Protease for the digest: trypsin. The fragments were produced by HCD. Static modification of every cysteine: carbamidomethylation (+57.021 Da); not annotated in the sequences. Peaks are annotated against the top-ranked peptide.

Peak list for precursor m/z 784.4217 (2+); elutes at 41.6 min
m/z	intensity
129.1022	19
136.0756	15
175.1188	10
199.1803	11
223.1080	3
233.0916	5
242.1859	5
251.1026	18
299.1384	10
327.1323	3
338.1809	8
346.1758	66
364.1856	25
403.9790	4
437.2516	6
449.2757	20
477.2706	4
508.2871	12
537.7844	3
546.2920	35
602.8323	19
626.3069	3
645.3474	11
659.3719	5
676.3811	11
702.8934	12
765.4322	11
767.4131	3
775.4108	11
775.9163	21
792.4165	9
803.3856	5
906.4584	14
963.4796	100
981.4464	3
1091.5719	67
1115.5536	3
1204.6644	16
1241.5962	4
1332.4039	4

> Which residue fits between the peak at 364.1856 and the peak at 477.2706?
That is a gap of 113.0850, so it matches leucine or isoleucine (L/I) (residue mass 113.0841).

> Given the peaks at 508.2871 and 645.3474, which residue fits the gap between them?
The gap comes to 137.0603. The residue that fits is histidine (H), residue mass 137.0589.

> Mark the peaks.
- 175.1188: y1+
- 338.1809: y2+
- 437.2516: y3+
- 508.2871: y4+
- 645.3474: y5+
- 792.4165: y6+
- 906.4584: y7+
- 963.4796: y8+
- 1091.5719: y9+
- 546.2920: y9++
- 1204.6644: y10+
- 602.8323: y10++
- 659.3719: y11++
- 702.8934: y12++
- 251.1026: b2+
- 364.1856: b3+
- 477.2706: b4+
- 537.7844: y9-NH3++
- 233.0916: b2-H2O+
- 346.1758: b3-H2O+
- 223.1080: a2+
- 449.2757: a4+
- 775.4108: prec-H2O++
- 775.9163: prec-NH3++
- 242.1859: int. IK
- 136.0756: imm Y

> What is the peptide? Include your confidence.
YSLIKGNFHAVYR
Conf.: almost certain

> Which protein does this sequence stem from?
Protein S100-A8 (S100A8, P05109), residues 19 to 31.

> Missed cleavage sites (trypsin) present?
Cleavage did not occur after K5; the total is 1.

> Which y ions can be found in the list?
y1, y2, y3, y4, y5, y6, y7, y8, y9, y10, y11 and y12.

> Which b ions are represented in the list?
b2, b3 and b4.